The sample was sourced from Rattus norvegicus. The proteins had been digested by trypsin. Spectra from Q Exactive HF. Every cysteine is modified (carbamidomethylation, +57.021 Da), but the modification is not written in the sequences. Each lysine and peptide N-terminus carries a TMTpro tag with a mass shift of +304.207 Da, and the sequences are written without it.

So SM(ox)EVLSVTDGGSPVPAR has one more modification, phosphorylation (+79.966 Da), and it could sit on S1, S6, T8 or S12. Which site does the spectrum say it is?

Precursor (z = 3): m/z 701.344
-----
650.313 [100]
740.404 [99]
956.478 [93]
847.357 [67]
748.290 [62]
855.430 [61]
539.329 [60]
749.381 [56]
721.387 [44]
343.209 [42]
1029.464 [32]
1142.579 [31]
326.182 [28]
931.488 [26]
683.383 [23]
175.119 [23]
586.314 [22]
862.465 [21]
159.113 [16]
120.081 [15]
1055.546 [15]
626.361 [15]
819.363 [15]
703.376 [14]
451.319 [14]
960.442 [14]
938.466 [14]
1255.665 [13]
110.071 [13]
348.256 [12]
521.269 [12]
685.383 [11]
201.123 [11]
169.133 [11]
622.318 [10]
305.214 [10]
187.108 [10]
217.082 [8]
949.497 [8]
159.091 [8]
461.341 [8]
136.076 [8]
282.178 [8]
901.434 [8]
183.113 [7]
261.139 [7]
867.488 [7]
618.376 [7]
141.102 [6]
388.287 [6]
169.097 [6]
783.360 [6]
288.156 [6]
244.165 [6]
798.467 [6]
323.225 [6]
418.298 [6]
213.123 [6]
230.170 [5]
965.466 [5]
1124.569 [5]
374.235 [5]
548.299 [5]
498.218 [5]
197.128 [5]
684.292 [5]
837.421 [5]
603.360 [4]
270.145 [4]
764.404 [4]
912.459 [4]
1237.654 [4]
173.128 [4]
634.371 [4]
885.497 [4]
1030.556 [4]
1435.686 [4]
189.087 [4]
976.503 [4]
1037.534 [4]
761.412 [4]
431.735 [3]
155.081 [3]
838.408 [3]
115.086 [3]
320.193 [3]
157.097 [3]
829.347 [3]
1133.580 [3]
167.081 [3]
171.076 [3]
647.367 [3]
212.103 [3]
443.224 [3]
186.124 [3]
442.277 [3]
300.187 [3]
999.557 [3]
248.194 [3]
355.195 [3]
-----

The answer is S1, corresponding to S(ph)M(ox)EVLSVTDGGSPVPAR. Checked against b3 at 748.290, b4 at 847.357 and y12 at 1142.579: S1 fits, no fit for S6. Evidence: b3 at 748.290, b4 at 847.357 and y10 at 956.478. Fits S1. Does not fit T8. The fragment evidence, y8 at 740.404, b4 at 847.357 and y10 at 956.478, agrees with S1 but not with S12.

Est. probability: 0.99
Matched peaks: b3-H3PO4 (650.31), y8 (740.40), y10 (956.48), b4 (847.36), b3 (748.29), y9 (855.43), y5 (539.33), b4-H3PO4 (749.38), y3 (343.21), b6-H2O (1029.46), y12 (1142.58), y3-NH3 (326.18), y7 (683.38), y1 (175.12), b5-H3PO4 (862.47), int(SV-CO) (159.11), y11 (1055.55), y6 (626.36), a4 (819.36), b5 (960.44), y10-H2O (938.47), y13 (1255.67), b2-H3PO4 (521.27), int(LS) (201.12), int(PV-CO) (169.13), intact tag (305.21), int(SV) (187.11), int(TD) (217.08), b6-H3PO4 (949.50), int(LS-H2O) (183.11), int(PA-CO) (141.10), int(PA) (169.10), b4-CH4SO (783.36), int(SVT) (288.16), y12-H2O (1124.57), int(PV) (197.13), b3-CH4SO (684.29), y9-H2O (837.42), int(SVT-H2O) (270.15), y13-H2O (1237.65), int(LS-CO) (173.13), int(TD-CO) (189.09), y11-H2O (1037.53), y9-NH3 (838.41), b4-H2O (829.35), y4 (442.28)